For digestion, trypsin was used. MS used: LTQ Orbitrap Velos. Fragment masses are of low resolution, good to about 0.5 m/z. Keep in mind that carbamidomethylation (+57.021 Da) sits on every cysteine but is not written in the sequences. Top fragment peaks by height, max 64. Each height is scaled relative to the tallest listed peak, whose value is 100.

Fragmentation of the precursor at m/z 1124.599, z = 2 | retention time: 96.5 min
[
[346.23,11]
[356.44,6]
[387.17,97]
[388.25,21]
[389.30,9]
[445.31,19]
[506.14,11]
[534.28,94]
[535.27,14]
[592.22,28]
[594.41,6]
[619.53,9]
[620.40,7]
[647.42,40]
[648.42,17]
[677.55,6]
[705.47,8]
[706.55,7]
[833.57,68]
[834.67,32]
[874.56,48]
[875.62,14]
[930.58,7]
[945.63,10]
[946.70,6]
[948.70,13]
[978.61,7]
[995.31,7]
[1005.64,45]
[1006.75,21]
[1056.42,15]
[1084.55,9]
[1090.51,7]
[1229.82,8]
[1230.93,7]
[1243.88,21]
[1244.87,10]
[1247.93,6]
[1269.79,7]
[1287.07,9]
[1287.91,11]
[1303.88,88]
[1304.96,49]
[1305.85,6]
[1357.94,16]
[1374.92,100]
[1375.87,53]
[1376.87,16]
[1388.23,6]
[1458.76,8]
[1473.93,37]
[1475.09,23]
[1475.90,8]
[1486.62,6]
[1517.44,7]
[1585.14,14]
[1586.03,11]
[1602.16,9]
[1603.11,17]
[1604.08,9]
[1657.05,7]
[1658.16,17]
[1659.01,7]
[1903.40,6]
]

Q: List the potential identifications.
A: [Gln->pyro-Glu]-QFQFIQVAGQLGDKIFVGNR - very strong, 99%

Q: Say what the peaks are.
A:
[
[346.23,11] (y3)
[356.44,6] (?)
[387.17,97] (b3)
[388.25,21] (b3 13C)
[389.30,9] (?)
[445.31,19] (y4)
[506.14,11] (?)
[534.28,94] (b4)
[535.27,14] (b4 13C)
[592.22,28] (y5)
[594.41,6] (?)
[619.53,9] (a5)
[620.40,7] (?)
[647.42,40] (b5)
[648.42,17] (b5 13C)
[677.55,6] (?)
[705.47,8] (y6)
[706.55,7] (?)
[833.57,68] (y7)
[834.67,32] (y7 13C)
[874.56,48] (b7)
[875.62,14] (b7 13C)
[930.58,7] (y8-H2O)
[945.63,10] (b8)
[946.70,6] (b8 13C)
[948.70,13] (y8)
[978.61,7] (?)
[995.31,7] (?)
[1005.64,45] (y9)
[1006.75,21] (y9 13C)
[1056.42,15] (?)
[1084.55,9] (?)
[1090.51,7] (?)
[1229.82,8] (y11-NH3)
[1230.93,7] (y11-NH3 13C)
[1243.88,21] (b11)
[1244.87,10] (b11 13C)
[1247.93,6] (?)
[1269.79,7] (?)
[1287.07,9] (?)
[1287.91,11] (?)
[1303.88,88] (y12)
[1304.96,49] (y12 13C)
[1305.85,6] (?)
[1357.94,16] (?)
[1374.92,100] (y13)
[1375.87,53] (y13 13C)
[1376.87,16] (?)
[1388.23,6] (?)
[1458.76,8] (?)
[1473.93,37] (y14)
[1475.09,23] (y14 13C)
[1475.90,8] (?)
[1486.62,6] (?)
[1517.44,7] (?)
[1585.14,14] (?)
[1586.03,11] (?)
[1602.16,9] (?)
[1603.11,17] (?)
[1604.08,9] (?)
[1657.05,7] (b15)
[1658.16,17] (?)
[1659.01,7] (?)
[1903.40,6] (?)
]